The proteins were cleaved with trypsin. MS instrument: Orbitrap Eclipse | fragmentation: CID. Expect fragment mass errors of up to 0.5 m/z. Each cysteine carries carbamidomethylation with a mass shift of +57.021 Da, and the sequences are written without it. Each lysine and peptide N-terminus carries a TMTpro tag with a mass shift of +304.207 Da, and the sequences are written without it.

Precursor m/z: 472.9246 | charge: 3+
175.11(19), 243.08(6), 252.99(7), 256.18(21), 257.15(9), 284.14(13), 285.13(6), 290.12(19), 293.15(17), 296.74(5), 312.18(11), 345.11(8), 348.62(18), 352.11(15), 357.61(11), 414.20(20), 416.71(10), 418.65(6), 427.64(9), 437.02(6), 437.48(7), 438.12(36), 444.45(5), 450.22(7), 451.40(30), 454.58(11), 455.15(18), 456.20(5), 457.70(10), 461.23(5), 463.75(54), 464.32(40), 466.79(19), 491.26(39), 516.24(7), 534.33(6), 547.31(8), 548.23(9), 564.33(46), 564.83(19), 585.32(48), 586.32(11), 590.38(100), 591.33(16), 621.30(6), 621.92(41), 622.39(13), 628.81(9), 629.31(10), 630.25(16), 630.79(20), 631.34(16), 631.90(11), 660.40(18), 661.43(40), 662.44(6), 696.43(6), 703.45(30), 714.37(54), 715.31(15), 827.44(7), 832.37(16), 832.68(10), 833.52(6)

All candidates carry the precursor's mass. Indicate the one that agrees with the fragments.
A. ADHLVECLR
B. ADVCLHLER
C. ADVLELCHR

Candidate C. Count the b and y ions that match: 6 for A, 7 for B and 14 for C.

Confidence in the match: near certain
Explained peaks:
y1+ 175.11
y4++ 293.15
y2+ 312.18
y5++ 357.61
y6++ 414.20
b5++ 416.71
y7++ 463.75
b2+ 491.26
y4+ 585.32
y4+ 13C 586.32
b3+ 590.38
b3+ 13C 591.33
b8++ 621.92
y5-H2O+ 696.43
b4+ 703.45
y5+ 714.37
y5+ 13C 715.31
y6+ 827.44